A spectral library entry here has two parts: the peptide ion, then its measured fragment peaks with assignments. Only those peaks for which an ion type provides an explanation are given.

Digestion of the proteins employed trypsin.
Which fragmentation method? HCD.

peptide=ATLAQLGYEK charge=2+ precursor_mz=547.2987
129.103 [72%] (y1-H2O)
130.087 [31%] (y1-NH3)
136.076 [52%] (imm. Y)
145.098 [52%] (a2)
147.113 [54%] (y1)
155.082 [26%] (b2-H2O)
157.134 [48%] (LA-CO internal)
173.093 [49%] (b2)
185.129 [24%] (LA internal)
187.145 [34%] (TL-CO internal)
193.098 [10%] (GY-CO internal)
197.130 [13%] (TL-H2O internal)
200.104 [22%] (AQ internal)
215.139 [14%] (TL internal)
221.093 [9%] (GY internal)
242.151 [29%] (QL internal)
258.145 [22%] (y2-H2O)
268.167 [51%] (b3-H2O)
276.157 [17%] (y2)
286.180 [9%] (b3)
313.188 [20%] (LAQ internal)
350.136 [13%] (GYE internal)
439.219 [19%] (y3)
463.223 [9%] (LGYE internal)
496.242 [55%] (y4)
609.327 [49%] (y5)
719.377 [13%] (y6-H2O)
720.362 [38%] (y6-NH3)
737.387 [33%] (y6)
808.422 [100%] (y7)
921.510 [39%] (y8)
Confidence in the match: almost certain, 99%

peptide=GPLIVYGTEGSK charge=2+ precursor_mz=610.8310
127.087 [38%] (a2)
129.103 [58%] (y1-H2O)
130.087 [27%] (y1-NH3)
136.076 [100%] (imm. Y)
147.113 [50%] (y1)
155.082 [66%] (b2)
240.171 [12%] (a3)
268.167 [43%] (b3)
291.167 [14%] (y3)
578.282 [22%] (y6)
741.344 [39%] (y7)
840.413 [43%] (y8)
953.499 [20%] (y9)
Confidence in the match: almost certain, 99%

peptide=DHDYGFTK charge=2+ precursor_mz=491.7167
110.072 [46%] (imm. H)
120.081 [46%] (imm. F)
129.103 [77%] (y1-H2O)
130.087 [54%] (y1-NH3)
136.076 [7%] (imm. Y)
147.113 [62%] (y1)
225.099 [33%] (a2)
230.151 [13%] (y2-H2O)
235.083 [12%] (b2-H2O)
248.162 [41%] (y2)
251.104 [5%] (DY-CO internal)
253.094 [100%] (b2)
279.099 [7%] (DY internal)
306.147 [5%] (GFT internal)
336.120 [15%] (DYG internal)
350.110 [16%] (b3-H2O)
368.121 [38%] (b3)
395.229 [6%] (y3)
434.203 [17%] (y7 2+)
452.256 [12%] (y4)
482.711 [7%] (precursor-H2O 2+)
503.192 [5%] (a4)
531.186 [8%] (b4)
570.196 [12%] (b5-H2O)
588.207 [34%] (b5)
615.316 [19%] (y5)
707.278 [12%] (a6)
712.330 [5%] (y6-H2O)
730.343 [36%] (y6)
735.276 [17%] (b6)
818.319 [3%] (b7-H2O)
Confidence in the match: almost certain, 99%